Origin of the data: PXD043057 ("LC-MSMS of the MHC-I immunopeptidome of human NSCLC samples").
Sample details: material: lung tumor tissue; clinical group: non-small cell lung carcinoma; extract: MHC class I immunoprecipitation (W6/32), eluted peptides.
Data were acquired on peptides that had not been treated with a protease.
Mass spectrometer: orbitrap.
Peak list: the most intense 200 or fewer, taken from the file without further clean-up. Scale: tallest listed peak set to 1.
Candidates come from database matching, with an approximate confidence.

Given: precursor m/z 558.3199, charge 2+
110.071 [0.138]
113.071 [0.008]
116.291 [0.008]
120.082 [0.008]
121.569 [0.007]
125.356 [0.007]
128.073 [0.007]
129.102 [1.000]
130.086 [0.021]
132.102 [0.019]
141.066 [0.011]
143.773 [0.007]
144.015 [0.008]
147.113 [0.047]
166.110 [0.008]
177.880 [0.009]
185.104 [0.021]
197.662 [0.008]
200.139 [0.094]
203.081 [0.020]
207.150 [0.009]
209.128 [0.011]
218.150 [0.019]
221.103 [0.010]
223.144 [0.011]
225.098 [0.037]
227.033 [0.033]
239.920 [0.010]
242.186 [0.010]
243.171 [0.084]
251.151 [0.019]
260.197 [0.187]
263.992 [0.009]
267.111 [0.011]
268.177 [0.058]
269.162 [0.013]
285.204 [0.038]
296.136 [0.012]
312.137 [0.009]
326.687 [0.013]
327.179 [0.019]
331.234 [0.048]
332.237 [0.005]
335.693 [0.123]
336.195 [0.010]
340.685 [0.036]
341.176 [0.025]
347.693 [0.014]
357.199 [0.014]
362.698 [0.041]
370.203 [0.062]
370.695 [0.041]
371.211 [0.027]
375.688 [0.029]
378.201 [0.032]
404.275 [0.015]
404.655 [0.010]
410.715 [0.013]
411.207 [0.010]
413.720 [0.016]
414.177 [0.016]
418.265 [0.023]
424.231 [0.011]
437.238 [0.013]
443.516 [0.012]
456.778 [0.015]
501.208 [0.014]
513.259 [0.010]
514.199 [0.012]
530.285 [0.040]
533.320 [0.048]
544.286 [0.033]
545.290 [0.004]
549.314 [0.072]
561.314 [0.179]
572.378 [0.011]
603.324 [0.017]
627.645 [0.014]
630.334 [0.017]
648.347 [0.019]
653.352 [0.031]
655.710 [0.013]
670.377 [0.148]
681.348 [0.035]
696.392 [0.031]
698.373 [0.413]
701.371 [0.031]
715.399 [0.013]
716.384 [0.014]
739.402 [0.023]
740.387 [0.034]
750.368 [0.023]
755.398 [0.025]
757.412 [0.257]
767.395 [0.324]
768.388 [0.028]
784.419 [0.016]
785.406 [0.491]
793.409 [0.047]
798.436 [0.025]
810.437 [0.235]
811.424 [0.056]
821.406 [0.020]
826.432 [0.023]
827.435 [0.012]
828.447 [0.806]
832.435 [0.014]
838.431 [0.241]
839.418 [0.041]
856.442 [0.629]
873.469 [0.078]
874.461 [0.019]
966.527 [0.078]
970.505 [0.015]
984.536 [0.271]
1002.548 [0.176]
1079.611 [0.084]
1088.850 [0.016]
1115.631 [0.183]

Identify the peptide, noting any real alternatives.
1. KRFEHSAKL | 99%

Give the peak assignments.
828.447 [a7]; 856.442 [b7]; 785.406 [b6]; 698.373 [b5]; 767.395 [b6-H2O]; 984.536 [b8]; 757.412 [a6]; 838.431 [b7-H2O]; 260.197 [y2]; 1115.631 [p]; 561.314 [b4]; 670.377 [a5]; 110.071 [H immonium]; 200.139 [int(AK)]; 243.171 [y2-NH3]; 966.527 [b8-H2O]; 549.314 [p-H2O++]; 268.177 [b2-NH3]; 533.320 [a4]; 331.234 [y3]; 839.418 [b7-NH3]; 285.204 [b2]; 225.098 [int(HS)]; 340.685 [b5-H2O++]; 681.348 [b5-NH3]; 544.286 [b4-NH3]; 341.176 [b5-NH3++]; 418.265 [y4]; 132.102 [y1]; 414.177 [int(FEH)]; 970.505 [y8-NH3]; 404.275 [a3]; 501.208 [int(FEHS)]; 269.162 [y5-H2O++]; 296.136 [int(HSA)]; 424.231 [int(HSAK)]; 267.111 [int(EH)]; 242.186 [y2-H2O]; 120.082 [F immonium]; 332.237 [y3 13C]; 545.290 [b4-NH3 13C]

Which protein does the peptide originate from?
Ubiquitin carboxyl-terminal hydrolase 22 (USP22, Q9UPT9), residues 410 to 418.